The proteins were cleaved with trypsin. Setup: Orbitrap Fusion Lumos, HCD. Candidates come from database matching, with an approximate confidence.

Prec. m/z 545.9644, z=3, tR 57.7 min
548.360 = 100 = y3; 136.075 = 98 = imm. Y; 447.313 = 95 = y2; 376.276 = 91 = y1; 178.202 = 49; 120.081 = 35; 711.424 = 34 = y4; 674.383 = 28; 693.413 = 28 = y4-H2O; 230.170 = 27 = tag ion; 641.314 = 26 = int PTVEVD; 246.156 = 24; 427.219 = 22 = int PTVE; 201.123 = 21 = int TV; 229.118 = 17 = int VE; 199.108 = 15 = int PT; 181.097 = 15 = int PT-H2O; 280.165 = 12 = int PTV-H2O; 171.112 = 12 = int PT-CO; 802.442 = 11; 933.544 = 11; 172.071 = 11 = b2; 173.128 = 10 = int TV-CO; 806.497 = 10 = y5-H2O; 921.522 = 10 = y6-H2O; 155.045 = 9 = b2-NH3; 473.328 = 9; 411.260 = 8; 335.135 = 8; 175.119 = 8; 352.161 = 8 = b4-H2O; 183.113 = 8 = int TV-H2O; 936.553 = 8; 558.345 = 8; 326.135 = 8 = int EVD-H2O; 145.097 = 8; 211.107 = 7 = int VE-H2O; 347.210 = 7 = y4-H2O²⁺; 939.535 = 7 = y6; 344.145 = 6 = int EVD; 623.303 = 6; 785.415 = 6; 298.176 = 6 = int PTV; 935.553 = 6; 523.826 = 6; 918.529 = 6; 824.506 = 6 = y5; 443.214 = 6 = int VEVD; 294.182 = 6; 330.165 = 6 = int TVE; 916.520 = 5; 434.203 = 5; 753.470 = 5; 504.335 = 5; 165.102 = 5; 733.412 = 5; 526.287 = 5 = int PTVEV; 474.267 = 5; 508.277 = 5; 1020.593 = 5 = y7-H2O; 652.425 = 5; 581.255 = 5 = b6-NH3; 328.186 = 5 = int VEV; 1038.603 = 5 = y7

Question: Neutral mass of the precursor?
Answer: M = (m/z − 1.00728) × 3 = 1634.871 Da.

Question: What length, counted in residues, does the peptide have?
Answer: Its length is 13 residues.

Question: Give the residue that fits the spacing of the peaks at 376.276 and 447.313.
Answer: Subtraction gives 71.037, which matches the residue mass of alanine (A) (71.037).

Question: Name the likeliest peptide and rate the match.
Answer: {"GNPTVEVDLYTAK(tmt)": "99%"}

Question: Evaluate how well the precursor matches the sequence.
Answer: The calculated m/z equals 545.9646; accordingly, the error equals -0.3 ppm.

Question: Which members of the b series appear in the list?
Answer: b2.